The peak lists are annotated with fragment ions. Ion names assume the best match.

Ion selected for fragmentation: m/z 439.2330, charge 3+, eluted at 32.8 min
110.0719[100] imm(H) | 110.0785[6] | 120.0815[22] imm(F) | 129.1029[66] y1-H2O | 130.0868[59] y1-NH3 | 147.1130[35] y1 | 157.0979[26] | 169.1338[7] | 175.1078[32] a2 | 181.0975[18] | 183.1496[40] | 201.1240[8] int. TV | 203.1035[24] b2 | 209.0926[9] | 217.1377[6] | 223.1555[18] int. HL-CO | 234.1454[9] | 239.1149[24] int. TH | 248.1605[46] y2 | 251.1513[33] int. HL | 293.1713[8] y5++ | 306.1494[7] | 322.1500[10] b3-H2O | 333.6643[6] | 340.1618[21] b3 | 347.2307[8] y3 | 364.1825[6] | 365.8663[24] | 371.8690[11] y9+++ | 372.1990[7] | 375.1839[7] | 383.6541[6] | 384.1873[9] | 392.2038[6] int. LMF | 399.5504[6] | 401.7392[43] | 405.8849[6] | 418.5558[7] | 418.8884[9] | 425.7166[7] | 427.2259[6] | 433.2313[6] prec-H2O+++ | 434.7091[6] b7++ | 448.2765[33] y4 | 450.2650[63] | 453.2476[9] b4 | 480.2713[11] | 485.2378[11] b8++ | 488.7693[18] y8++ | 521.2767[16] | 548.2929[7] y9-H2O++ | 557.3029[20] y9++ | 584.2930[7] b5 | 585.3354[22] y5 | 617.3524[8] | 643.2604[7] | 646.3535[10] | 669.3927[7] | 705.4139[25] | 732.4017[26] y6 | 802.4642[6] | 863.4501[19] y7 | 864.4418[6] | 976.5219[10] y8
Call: TTHLMFHTVTK (almost certain)
Calculated monoisotopic mass: 1314.6754 Da; Backbone bonds with an ion: 9 of 10; Protein: AT-rich interactive domain-containing protein 2 (ARID2, Q68CP9); Position in protein: 351-361

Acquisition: Sample species: Homo sapiens. The enzyme used for digestion was trypsin. Ions fragmented via HCD.